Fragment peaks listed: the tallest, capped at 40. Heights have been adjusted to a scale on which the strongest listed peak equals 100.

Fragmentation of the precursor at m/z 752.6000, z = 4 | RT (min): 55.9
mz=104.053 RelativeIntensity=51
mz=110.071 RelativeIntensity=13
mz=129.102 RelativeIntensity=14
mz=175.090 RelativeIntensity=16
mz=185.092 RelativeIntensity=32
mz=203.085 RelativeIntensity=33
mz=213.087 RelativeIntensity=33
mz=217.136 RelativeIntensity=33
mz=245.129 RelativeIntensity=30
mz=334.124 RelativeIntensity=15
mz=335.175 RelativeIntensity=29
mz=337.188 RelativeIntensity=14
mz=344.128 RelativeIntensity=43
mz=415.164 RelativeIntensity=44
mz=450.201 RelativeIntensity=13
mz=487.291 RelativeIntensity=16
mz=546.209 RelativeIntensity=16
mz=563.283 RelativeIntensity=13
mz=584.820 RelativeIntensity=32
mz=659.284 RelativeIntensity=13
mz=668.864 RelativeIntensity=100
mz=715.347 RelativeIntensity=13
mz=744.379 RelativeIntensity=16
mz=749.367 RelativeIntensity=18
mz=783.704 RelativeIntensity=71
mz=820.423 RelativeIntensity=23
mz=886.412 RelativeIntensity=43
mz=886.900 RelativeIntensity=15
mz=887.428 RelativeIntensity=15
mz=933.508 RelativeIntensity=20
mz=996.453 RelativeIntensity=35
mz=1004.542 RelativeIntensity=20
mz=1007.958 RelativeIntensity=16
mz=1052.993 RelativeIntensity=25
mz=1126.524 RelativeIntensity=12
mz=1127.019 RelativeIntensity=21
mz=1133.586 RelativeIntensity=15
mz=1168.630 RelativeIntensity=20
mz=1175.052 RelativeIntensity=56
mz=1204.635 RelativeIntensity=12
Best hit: DPMAMLPFIGYHVGDYWQHWLDMGK
How sure: firm
Formula: C141H195N33O35S3
Monoisotopic mass: 3006.3655 Da
Precursor error: +1.8 ppm
Explained intensity: 68%
Bond coverage: 13 of 24
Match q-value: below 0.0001
Source protein: Phosphoenolpyruvate carboxykinase [GTP] (pckG, B2URF0)
Taxon: Akkermansia muciniphila
Residues the ladder does not order: D1-P2, G10-Q18, M23-K25
Peak labels: immonium M at 104.053; immonium H at 110.071; y1-H2O+ at 129.102; int. MA-CO at 175.090; a2+ at 185.092; int. MA at 203.085; b2+ at 213.087; int. PF-CO at 217.136; int. PF at 245.129; int. MAM at 334.124; y3+ at 335.175; b3+ at 344.128; b4+ at 415.164; y4+ at 450.201; b5+ at 546.209; y5+ at 563.283; b6+ at 659.284; y6+ at 749.367; y19+++ at 783.704; y7+ at 886.412; y16++ at 996.453; y17++ at 1052.993; y18++ at 1126.524; y18++ 13C at 1127.019; y19++ at 1175.052

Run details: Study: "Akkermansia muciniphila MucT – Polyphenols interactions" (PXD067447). The specimen is from Akkermansia muciniphila ATCC BAA-835. Recorded for this sample: strain: MucT (ATCC BAA-835); material: cells; medium: basal medium; treatment: vehicle control; time: 12 h. Enzymatic digestion was performed using trypsin. The measurements used Orbitrap Exploris 480 as the mass spectrometer and HCD for fragmentation.